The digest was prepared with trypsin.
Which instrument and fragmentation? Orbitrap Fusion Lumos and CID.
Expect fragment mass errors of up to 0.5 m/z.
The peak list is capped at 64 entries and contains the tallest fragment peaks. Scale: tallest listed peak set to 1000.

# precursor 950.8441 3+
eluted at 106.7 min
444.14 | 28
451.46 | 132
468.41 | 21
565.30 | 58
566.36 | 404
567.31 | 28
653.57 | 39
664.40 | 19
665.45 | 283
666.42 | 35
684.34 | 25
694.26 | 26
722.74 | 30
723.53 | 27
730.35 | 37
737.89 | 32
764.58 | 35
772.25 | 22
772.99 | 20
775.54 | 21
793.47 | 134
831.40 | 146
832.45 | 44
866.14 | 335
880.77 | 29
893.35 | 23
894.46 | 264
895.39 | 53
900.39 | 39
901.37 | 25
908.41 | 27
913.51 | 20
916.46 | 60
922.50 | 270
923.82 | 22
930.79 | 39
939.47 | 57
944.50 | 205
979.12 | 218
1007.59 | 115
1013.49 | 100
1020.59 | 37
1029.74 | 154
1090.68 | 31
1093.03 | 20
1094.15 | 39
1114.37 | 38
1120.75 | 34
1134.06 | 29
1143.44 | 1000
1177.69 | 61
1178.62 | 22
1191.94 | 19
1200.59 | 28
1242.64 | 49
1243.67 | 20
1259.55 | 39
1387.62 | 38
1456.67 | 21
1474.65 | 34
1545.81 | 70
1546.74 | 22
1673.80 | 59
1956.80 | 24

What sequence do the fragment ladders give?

Precursor m/z = 950.8441, charge = 3+, neutral mass = 2849.510 Da.

With water plus a proton (19.018) as the starting point, the y ladder from the C-terminus reads:
y1 451.46: +432.44 = K(+304.21)
y2 566.36: +114.90 = D
y3 665.45: +99.09 = V
y4 793.47: +128.02 = Q
y5 894.46: +100.99 = T
y6 1007.59: +113.13 = L/I
y7 1120.75: +113.16 = L/I
y8 1177.69: +56.94 = G
Remaining mass between the last y ion and MH+: 1672.83 = an unread stretch

In the b series, reading runs from the N-terminus and begins at a proton (1.007):
b1 468.41: +467.40 = Y with the terminal +304.21
b3 684.34: +215.93 = maybe D + T, or E + S; order not shown
b4 831.40: +147.06 = F
b5 944.50: +113.10 = L/I
b(n) 1259.55: +315.05 = maybe E + W; order not shown
b(n) 1387.62: +128.07 = Q
b(n) 1474.65: +87.03 = S
b(n) 1545.81: +71.16 = A
b(n) 1673.80: +127.99 = Q

So far the sequence reads [+304.2071]-Y[215.93 Da]FL[315.05 Da]QSAQGLLTQVDK[+304.2071], with masses in place of the unread parts. I and L are not distinguished.

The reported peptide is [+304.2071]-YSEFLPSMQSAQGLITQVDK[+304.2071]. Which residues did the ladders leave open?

- SE: calculated 216.075, observed 215.93
- PSM: calculated 315.125, observed 315.05
The peptide's calculated mass is 2849.513 Da.

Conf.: 0.99
Ion assignments: 451.46 is y1+; 566.36 is y2+; 665.45 is y3+; 793.47 is y4+; 894.46 is y5+; 1007.59 is y6+; 1120.75 is y7+; 1177.69 is y8+; 653.57 is y9++; 468.41 is b1+; 684.34 is b3+; 831.40 is b4+; 944.50 is b5+; 1259.55 is b8+; 1387.62 is b9+; 1474.65 is b10+; 737.89 is b10++; 1545.81 is b11+; 1673.80 is b12+; 866.14 is b13++; 922.50 is b14++; 979.12 is b15++; 1029.74 is b16++; 1143.44 is b18++; 1200.59 is b19++; 775.54 is y4-H2O+; 1456.67 is b10-H2O+; 913.51 is b14-H2O++; 1020.59 is b16-H2O++; 1134.06 is b18-H2O++; 916.46 is a5+; 1013.49 is a6+; 567.31 is y2+ iso1; 832.45 is b4+ iso1; 895.39 is y5+ iso1; 1178.62 is y8+ iso1; 1546.74 is b11+ iso1